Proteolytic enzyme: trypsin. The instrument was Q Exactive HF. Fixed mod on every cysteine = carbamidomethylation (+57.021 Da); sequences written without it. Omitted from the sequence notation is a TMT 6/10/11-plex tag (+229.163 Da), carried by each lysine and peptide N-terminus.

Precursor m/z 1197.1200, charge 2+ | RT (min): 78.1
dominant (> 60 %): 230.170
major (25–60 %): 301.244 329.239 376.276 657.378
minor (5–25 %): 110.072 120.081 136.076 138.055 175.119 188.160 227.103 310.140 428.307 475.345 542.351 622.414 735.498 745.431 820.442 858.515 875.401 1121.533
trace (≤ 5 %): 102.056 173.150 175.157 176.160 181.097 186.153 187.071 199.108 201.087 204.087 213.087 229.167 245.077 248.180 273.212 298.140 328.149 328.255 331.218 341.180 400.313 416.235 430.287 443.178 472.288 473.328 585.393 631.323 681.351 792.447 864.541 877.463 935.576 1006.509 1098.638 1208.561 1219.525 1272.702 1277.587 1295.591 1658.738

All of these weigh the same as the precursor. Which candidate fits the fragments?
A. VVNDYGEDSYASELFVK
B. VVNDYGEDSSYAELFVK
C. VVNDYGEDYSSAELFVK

Selected: B, VVNDYGEDSSYAELFVK.

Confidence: 99%
Peak identities: y1 +K = 376.276, y2 +V = 475.345, y3 +F = 622.414, y4 +L = 735.498, y5 +E = 864.541, y6 +A = 935.576, y7 +Y = 1098.638, y9 +SS = 1272.702, b1 +V = 329.239, b2 +V = 428.307, b3 +N = 542.351, b4 +D = 657.378, b5 +Y = 820.442, b6 +G = 877.463, b7 +E = 1006.509, b8 +D = 1121.533, b9 +S = 1208.561, b10 +S = 1295.591, b13 +YAE = 1658.738, b10-H2O = 1277.587, a1 = 301.244, a2 = 400.313, a5 = 792.447, GE internal = 187.071, AE internal = 201.087, ED internal = 245.077, imm. E = 102.056, imm. F = 120.081, imm. Y = 136.076, cleaved tag = 230.170